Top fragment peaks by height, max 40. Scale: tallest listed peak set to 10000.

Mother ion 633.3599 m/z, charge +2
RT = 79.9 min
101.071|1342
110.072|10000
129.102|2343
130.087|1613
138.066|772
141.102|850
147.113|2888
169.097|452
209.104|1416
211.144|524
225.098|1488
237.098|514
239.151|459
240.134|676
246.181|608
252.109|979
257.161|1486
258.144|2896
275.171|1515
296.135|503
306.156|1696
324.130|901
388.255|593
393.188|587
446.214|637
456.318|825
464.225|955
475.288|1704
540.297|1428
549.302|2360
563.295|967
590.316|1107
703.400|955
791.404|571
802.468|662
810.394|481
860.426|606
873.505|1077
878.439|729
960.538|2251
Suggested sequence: HNLNTVMPLVK
Chance of being right: 90%
Formula: C56H96N16O15S
Calculated monoisotopic mass: 1264.6962 Da
Precursor error: +7.2 ppm
Bonds covered: 4 of 10
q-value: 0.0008
From protein: Delta(5) fatty acid desaturase fat-4 (fat-4, G5EG11)
Residues: 396-406
Species: Caenorhabditis elegans
Precursor neutral mass: 1264.705 Da
Residues whose order the peaks leave open: H1-N2, L3-M7, P8-L9
Peak annotations:
ion	m/z
Imm-H	110.072
y_1-H2O	129.102
y_1-NH3	130.087
y_1	147.113
y_2	246.181
b_2	252.109
y_4	456.318
b_7	810.394

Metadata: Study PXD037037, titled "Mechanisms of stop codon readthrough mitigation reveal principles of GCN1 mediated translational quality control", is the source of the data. Species listed for the study: Caenorhabditis elegans and Homo sapiens. Enzyme: trypsin. Acquired on Q Exactive HF with HCD.